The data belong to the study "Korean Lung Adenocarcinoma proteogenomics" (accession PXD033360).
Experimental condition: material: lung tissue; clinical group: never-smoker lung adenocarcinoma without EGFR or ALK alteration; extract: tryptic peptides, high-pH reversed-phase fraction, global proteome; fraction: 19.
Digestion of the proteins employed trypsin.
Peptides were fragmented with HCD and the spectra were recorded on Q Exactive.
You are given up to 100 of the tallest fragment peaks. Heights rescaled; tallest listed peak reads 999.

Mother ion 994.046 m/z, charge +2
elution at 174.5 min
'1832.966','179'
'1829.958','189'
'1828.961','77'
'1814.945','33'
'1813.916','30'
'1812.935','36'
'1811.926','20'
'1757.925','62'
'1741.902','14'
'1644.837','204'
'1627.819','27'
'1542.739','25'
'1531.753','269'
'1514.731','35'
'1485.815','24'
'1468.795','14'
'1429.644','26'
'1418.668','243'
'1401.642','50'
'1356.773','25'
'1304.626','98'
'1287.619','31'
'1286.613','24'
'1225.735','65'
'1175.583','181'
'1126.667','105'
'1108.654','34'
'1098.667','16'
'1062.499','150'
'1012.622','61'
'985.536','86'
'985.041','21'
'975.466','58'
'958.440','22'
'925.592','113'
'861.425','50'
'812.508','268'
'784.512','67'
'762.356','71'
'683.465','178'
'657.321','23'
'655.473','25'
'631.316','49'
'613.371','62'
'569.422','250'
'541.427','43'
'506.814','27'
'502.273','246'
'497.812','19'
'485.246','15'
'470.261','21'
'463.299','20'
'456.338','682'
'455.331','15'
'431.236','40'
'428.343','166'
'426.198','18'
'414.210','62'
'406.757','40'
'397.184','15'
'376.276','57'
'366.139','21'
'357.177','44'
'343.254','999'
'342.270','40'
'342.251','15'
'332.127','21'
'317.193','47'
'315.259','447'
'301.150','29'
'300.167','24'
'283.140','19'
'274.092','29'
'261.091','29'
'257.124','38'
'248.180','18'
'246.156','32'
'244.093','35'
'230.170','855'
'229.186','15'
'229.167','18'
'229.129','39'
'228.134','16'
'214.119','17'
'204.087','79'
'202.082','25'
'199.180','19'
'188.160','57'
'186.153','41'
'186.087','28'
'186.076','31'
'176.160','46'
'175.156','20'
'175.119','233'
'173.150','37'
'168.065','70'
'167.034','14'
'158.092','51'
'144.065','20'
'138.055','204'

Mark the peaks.
175.119: y1+ +R, 246.156: y2+ +A, 317.193: y3+ +A, 431.236: y4+ +N, 502.273: y5+ +A, 631.316: y6+ +E, 762.356: y7+ +M, 861.425: y8+ +V, 975.466: y9+ +N, 1062.499: y10+ +S, 1175.583: y11+ +L, 1304.626: y12+ +E, 1418.668: y13+ +N, 1531.753: y14+ +I, 1644.837: y15+ +I, 343.254: b1+ +[+229.1629]-L, 456.338: b2+ +I, 569.422: b3+ +I, 683.465: b4+ +N, 812.508: b5+ +E, 925.592: b6+ +L, 1012.622: b7+ +S, 1126.667: b8+ +N, 1225.735: b9+ +V, 1356.773: b10+ +M, 1485.815: b11+ +E, 158.092: y1-NH3+, 229.129: y2-NH3+, 300.167: y3-NH3+, 414.210: y4-NH3+, 485.246: y5-NH3+, 958.440: y9-NH3+, 1286.613: y12-H2O+, 1401.642: y13-NH3+, 1514.731: y14-NH3+, 1627.819: y15-NH3+, 1108.654: b8-H2O+, 1468.795: b11-NH3+, 315.259: a1+, 428.343: a2+, 541.427: a3+, 655.473: a4+, 784.512: a5+, 1098.667: a8+, 985.041: precursor-H2O++, 985.536: precursor-NH3++, 186.087: internal AN, 202.082: internal SN, 214.119: internal NV, 228.134: internal IN, 244.093: internal NE, 257.124: internal ANA, 261.091: internal ME, 283.140: internal SNV-H2O, 301.150: internal SNV, 332.127: internal MEA, 357.177: internal INE, 470.261: internal IINE, 230.170: whole tag, 1287.619: y12-H2O+ M+1

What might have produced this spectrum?
[+229.1629]-LIINELSNVMEANAAR
Confidence: 0.99

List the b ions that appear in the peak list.
b1, b2, b3, b4, b5, b6, b7, b8, b9, b10 and b11.

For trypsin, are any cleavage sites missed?
Missed cleavages: none.

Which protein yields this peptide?
Importin-9 (IPO9, Q96P70), residues 920 to 935.

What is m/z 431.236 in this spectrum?
The identity of the m/z 431.236 peak is y4+: the last 4 residues (NAAR), charge 1+.